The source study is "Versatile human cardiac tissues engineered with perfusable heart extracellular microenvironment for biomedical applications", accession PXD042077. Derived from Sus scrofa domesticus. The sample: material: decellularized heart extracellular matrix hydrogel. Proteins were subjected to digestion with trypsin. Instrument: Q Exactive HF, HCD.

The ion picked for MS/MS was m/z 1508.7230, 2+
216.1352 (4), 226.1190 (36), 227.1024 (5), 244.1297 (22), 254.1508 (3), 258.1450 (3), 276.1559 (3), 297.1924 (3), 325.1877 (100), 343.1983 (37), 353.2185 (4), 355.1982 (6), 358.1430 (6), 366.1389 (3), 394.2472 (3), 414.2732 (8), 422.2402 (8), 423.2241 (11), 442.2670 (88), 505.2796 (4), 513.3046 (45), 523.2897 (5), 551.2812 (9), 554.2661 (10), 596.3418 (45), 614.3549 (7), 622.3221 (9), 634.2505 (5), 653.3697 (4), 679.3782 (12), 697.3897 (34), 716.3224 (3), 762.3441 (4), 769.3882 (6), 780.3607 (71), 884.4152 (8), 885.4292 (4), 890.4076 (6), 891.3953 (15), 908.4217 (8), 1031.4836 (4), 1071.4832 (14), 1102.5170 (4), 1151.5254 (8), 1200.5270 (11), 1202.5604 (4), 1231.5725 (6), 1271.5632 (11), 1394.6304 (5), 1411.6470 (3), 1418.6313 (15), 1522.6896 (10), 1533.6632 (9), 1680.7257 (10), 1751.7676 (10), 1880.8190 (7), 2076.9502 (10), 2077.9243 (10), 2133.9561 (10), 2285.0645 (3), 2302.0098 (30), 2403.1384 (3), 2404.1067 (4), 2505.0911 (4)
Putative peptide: [Carbamidomethyl]-VSVVATTPAGPVEAFDFAEYQPEMFEK, 75%
Fragment matches:
216.1352 4 a2
226.1190 36 b2-18
227.1024 5 int(PE)
244.1297 22 b2
254.1508 3 int(GPV)
258.1450 3 y2-18
276.1559 3 y2
297.1924 3 ?
325.1877 100 b3-18
343.1983 37 b3
353.2185 4 ?
355.1982 6 ?
358.1430 6 int(PEM)
366.1389 3 ?
394.2472 3 ?
414.2732 8 a4
422.2402 8 int(PAGPV)
423.2241 11 y3
442.2670 88 b4
505.2796 4 ?
513.3046 45 b5
523.2897 5 ?
551.2812 9 int(PAGPVE)
554.2661 10 y4
596.3418 45 b6-18
614.3549 7 b6
622.3221 9 ?
634.2505 5 ?
653.3697 4 ?
679.3782 12 ?
697.3897 34 b7-18
716.3224 3 ?
762.3441 4 y6-18
769.3882 6 ?
780.3607 71 y6
884.4152 8 ?
885.4292 4 ?
890.4076 6 y7-18
891.3953 15 y7-17
908.4217 8 y7
1031.4836 4 ?
1071.4832 14 y8
1102.5170 4 ?
1151.5254 8 y20^2
1200.5270 11 y9
1202.5604 4 ?
1231.5725 6 ?
1271.5632 11 y10
1394.6304 5 ?
1411.6470 3 ?
1418.6313 15 y11
1522.6896 10 ?
1533.6632 9 y12
1680.7257 10 y13
1751.7676 10 y14
1880.8190 7 y15
2076.9502 10 ?
2077.9243 10 ?
2133.9561 10 y18
2285.0645 3 ?
2302.0098 30 ?
2403.1384 3 ?
2404.1067 4 ?
2505.0911 4 ?